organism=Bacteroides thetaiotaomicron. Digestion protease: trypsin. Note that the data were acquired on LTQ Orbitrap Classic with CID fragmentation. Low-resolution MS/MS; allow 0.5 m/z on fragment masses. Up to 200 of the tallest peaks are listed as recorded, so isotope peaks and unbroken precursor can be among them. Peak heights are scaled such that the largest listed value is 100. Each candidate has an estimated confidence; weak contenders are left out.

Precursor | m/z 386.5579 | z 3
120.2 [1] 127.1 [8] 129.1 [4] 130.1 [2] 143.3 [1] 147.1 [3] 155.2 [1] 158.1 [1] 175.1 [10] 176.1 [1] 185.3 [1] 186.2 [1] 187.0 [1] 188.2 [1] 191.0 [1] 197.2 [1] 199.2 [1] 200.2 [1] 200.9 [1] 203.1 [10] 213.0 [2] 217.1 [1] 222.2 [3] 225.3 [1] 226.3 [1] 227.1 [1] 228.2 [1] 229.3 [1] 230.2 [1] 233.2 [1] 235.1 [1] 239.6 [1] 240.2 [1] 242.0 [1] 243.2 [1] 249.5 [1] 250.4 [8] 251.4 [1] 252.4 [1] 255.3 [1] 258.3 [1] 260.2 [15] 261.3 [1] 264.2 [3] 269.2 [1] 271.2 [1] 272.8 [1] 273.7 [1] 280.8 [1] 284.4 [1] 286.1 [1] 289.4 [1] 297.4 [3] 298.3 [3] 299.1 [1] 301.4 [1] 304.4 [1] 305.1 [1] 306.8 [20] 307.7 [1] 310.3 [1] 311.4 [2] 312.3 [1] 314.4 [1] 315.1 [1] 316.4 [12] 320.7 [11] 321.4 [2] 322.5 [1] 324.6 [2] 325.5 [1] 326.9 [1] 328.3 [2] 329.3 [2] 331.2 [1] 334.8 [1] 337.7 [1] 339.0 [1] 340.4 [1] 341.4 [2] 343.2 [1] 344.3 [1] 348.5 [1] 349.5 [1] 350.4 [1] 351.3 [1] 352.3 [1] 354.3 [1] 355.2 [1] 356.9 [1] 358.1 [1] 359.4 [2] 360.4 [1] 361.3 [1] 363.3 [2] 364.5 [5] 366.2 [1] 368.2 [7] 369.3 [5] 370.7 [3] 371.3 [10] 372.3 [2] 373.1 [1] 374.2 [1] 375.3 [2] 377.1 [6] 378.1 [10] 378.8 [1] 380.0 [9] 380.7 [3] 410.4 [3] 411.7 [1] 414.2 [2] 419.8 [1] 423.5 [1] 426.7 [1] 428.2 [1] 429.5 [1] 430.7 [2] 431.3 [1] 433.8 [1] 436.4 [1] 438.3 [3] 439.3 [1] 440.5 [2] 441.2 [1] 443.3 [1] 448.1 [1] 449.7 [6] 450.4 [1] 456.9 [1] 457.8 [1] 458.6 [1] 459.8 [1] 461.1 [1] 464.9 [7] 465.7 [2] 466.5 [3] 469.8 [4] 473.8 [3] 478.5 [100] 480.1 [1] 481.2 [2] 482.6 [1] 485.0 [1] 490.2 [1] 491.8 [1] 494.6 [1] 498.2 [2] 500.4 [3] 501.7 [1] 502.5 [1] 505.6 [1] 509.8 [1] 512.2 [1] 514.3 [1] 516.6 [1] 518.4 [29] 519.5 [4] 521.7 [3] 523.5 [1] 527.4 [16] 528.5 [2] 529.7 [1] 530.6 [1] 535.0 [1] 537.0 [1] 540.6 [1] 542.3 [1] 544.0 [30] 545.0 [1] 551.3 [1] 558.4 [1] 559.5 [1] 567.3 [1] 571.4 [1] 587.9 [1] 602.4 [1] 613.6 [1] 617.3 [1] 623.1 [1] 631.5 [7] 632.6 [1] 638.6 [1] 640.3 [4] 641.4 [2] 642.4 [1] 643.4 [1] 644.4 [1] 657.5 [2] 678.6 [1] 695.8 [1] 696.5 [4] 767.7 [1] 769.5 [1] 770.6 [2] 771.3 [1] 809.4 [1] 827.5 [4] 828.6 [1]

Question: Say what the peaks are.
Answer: 129.1 [y1-H2O] | 147.1 [y1] | 175.1 [a2] | 203.1 [b2] | 260.2 [y2] | 264.2 [b5++] | 316.4 [y5++] | 320.7 [b6++] | 371.3 [y3-H2O] | 372.3 [y3-H2O isotope] | 478.5 [y8++] | 500.4 [y4-H2O] | 518.4 [y4] | 519.5 [y4 isotope] | 527.4 [b5] | 528.5 [b5 isotope] | 544.0 [y9++] | 631.5 [y5] | 632.6 [y5 isotope] | 640.3 [b6] | 641.4 [b6 isotope] | 827.5 [y7] | 828.6 [y7 isotope]

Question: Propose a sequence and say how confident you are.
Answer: {"AMKPVLEELK": "99%"}

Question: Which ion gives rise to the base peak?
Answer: The peak at m/z 478.5 is y8++: the last 8 residues (KPVLEELK), charge 2+.

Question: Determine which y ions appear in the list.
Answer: y1, y2, y4, y5, y7, y8 and y9.

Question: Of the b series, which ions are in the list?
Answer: b2, b5 and b6.

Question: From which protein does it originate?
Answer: Thioredoxin (ERS852557_01063, A0A174P8T7), residues 28 to 37 (other genes whose proteins hold it: 1).